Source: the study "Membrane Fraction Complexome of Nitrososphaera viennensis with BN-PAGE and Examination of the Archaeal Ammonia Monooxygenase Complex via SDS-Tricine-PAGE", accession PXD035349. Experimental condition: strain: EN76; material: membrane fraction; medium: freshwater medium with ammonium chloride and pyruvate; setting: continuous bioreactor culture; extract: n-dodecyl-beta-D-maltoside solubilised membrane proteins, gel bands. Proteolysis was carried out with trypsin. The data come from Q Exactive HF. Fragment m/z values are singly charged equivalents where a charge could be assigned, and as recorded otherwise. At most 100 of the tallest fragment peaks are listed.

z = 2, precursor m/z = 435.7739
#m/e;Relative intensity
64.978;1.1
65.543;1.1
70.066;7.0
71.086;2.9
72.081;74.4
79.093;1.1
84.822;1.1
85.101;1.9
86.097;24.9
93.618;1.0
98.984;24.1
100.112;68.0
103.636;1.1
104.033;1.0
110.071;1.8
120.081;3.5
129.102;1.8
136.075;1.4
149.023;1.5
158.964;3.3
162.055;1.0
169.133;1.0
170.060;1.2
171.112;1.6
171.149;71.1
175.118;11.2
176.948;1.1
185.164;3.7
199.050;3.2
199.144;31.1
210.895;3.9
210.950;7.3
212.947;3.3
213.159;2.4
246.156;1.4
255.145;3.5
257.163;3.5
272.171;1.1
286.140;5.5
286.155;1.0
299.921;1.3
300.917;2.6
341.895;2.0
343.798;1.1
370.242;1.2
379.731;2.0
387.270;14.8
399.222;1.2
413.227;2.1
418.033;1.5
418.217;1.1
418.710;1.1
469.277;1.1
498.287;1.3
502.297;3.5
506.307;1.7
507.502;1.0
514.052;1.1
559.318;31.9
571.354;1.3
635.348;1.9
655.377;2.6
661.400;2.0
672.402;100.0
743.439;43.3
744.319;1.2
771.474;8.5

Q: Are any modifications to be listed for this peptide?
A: No, none to report.

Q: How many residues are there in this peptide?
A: Number of residues: 8.

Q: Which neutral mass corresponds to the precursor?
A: Taking the proton mass 1.00728 off the m/z and then multiplying by 2 gives 869.533 Da.

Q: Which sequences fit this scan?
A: VVLGDLVR - secure, 99%

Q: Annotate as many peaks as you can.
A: 175.118 y1 | 387.270 y3 | 502.297 y4 | 559.318 y5 | 672.402 y6 | 771.474 y7 | 199.144 b2 | 257.163 y2-NH3 | 370.242 y3-NH3 | 655.377 y6-NH3 | 171.149 a2 | 171.112 internal LG | 185.164 internal VL-CO | 213.159 internal VL | 286.140 internal LGD | 399.222 internal LGDL | 72.081 imm(V) | 86.097 imm(L/I)

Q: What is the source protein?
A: Uncharacterized protein (NVIE_017570, A0A060HLC3), residues 263 to 270.

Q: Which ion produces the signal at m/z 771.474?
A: Ion y7 is the peak at m/z 771.474: the last 7 residues (VLGDLVR), charge 1+.